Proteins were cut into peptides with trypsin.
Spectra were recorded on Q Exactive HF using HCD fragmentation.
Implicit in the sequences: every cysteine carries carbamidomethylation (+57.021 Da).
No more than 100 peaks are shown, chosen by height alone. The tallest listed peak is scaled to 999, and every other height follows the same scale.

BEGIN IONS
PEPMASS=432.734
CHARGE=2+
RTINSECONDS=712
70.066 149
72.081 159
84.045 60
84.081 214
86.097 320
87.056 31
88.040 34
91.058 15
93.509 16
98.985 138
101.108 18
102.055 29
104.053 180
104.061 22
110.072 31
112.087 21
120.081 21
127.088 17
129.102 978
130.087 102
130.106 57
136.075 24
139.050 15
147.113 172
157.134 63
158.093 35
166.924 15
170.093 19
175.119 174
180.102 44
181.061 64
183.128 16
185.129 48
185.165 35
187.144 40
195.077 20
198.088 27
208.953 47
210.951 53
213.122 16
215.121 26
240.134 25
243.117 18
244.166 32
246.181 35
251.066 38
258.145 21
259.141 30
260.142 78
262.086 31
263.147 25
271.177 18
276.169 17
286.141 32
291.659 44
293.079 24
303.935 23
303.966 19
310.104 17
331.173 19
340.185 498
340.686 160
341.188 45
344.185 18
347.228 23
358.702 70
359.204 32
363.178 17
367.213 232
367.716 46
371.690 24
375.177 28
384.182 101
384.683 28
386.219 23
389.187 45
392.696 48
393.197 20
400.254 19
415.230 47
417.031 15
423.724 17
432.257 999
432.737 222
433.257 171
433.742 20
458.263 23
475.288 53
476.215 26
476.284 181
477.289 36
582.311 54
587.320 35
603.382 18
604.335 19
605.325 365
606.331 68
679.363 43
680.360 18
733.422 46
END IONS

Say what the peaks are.
175.119 = y1 +R | 276.169 = y2 +T | 476.284 = y4 +SI | 605.325 = y5 +E | 733.422 = y6 +K | 367.213 = y6 2+ | 260.142 = b2 +MK | 389.187 = b3 +E | 476.215 = b4 +S | 158.093 = y1-NH3 | 259.141 = y2-NH3 | 458.263 = y4-H2O | 587.320 = y5-H2O | 358.702 = y6-NH3 2+ | 243.117 = b2-NH3 | 423.724 = precursor-H2O 2+ | 432.737 = precursor 2+ | 84.045 = imm(E-H2O) | 84.081 = imm(K-NH3) | 86.097 = imm(L/I) | 101.108 = imm(K) | 102.055 = imm(E) | 104.053 = imm(M) | 112.087 = imm(R-NH3) | 359.204 = y6-NH3 2+ 13C | 367.716 = y6 2+ 13C | 477.289 = y4 13C | 606.331 = y5 13C

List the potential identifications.
* MKESITR, confident, 99%